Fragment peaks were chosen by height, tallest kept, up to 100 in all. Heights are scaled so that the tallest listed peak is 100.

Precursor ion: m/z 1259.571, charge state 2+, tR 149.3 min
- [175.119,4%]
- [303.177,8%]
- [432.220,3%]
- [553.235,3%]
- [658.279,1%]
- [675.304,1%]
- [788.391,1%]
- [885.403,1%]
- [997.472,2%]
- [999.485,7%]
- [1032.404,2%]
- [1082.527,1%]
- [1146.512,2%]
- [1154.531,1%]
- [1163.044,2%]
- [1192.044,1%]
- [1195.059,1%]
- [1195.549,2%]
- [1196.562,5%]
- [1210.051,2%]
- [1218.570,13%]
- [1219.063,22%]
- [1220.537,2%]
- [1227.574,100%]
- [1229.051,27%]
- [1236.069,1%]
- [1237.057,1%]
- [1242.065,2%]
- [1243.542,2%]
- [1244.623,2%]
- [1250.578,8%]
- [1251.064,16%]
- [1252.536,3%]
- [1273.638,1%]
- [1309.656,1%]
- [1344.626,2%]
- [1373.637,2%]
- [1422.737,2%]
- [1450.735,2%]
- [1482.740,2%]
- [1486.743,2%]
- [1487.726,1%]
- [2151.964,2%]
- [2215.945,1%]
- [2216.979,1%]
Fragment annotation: 175.12 y1 +R, 303.18 y2 +Q, 432.22 y3 +E, 675.30 y5 +NE, 788.39 y6 +L, 999.49 y8 +PN, 1146.51 y9 +M[Oxidation], 1373.64 y11 +LN, 1486.74 y12 +I, 1032.40 b8, 2215.95 b18, 658.28 y5-NH3, 885.40 y7-NH3, 1082.53 y9-CH4SO, 1196.56 y10-CH4SO, 1243.54 y10-NH3, 1309.66 y11-CH4SO, 1422.74 y12-CH4SO, 2151.96 b18-CH4SO, 1227.57 parent-CH4SO^2, 1251.06 parent-NH3^2
Call: EQQNAFYEILNM[Oxidation]PNLNEEQR and a sodium ion in place of a proton (+21.982 Da), position not fixed by the fragments, tentative

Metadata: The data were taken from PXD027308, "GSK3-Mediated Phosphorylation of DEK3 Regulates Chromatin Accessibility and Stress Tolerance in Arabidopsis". The specimen is from Arabidopsis thaliana. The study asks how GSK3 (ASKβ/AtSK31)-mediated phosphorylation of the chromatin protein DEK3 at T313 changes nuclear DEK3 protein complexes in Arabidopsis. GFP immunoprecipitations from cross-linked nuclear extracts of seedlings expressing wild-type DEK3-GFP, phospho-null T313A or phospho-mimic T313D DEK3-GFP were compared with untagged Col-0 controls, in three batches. Sample details: material: seedling nuclei; time: 10 days old; genotype: DEK3 T313D-GFP (phospho-mimic); treatment: GFP immunoprecipitation; extract: anti-GFP pull-down of cross-linked nuclear extract. enzyme=trypsin. Note that the data were acquired on Q Exactive with HCD fragmentation.